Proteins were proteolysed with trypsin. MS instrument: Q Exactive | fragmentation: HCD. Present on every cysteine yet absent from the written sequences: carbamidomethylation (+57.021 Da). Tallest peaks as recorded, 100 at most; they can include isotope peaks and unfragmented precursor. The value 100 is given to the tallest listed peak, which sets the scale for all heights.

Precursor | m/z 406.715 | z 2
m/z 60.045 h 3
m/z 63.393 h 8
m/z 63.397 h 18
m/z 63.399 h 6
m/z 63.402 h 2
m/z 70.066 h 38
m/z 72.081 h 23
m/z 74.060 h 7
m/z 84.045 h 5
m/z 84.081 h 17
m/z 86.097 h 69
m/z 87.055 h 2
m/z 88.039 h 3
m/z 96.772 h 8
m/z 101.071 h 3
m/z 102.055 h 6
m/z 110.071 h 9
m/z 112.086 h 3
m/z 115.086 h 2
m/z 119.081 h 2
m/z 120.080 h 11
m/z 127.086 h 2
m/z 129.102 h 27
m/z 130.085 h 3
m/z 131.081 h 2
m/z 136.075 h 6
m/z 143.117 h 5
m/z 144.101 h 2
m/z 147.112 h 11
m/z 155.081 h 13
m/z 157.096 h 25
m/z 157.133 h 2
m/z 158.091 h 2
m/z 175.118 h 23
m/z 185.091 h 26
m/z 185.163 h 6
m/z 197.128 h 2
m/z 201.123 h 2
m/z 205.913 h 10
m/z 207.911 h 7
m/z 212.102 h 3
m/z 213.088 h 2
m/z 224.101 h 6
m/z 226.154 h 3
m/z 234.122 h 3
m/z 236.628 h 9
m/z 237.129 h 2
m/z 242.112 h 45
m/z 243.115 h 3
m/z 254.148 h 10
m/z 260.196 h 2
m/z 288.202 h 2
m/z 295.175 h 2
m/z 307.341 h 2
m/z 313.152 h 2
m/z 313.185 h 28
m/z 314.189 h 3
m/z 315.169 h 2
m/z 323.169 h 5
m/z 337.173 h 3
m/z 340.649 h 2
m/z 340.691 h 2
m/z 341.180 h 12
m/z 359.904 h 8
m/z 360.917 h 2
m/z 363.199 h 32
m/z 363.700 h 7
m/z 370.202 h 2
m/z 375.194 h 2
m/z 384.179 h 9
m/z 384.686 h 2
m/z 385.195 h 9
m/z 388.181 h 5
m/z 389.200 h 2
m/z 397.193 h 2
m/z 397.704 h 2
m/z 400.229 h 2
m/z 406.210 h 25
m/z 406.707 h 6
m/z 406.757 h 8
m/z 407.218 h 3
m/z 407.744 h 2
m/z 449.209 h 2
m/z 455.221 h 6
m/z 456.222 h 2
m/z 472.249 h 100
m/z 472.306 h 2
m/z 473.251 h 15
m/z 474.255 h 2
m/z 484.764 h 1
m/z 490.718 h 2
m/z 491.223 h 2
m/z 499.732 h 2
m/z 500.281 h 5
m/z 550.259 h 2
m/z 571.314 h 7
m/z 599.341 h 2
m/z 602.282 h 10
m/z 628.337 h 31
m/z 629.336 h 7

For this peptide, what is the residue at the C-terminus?
R, that is, arginine.

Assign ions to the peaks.
175.118 [y1 +R]; 375.194 [y3 +AE]; 472.249 [y4 +P]; 236.628 [y4++]; 571.314 [y5 +V]; 628.337 [y6 +G]; 363.199 [y7++ +P]; 185.091 [b2 +SP]; 242.112 [b3 +G]; 341.180 [b4 +V]; 158.091 [y1-NH3]; 455.221 [y4-NH3]; 224.101 [b3-H2O]; 323.169 [b4-H2O]; 60.045 [a1]; 157.096 [a2]; 313.185 [a4]; 127.086 [PG-CO internal]; 155.081 [PG internal]; 197.128 [VP internal]; 254.148 [PGV internal]; 70.066 [Imm-P]; 72.081 [Imm-V]; 84.045 [Imm-E-H2O]; 102.055 [Imm-E]; 112.086 [Imm-R-NH3]; 237.129 [y4++ iso1]; 243.115 [b3 iso1]; 314.189 [a4 iso1]; 363.700 [y7++ iso1]; 456.222 [y4-NH3 iso1]; 473.251 [y4 iso1]; 474.255 [y4 iso2]; 629.336 [y6 iso1]

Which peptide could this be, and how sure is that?
#1 SPGVPAER - 99%

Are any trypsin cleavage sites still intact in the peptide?
No missed sites.

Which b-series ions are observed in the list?
b2, b3 and b4.

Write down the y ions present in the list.
y1, y3, y4, y5, y6 and y7.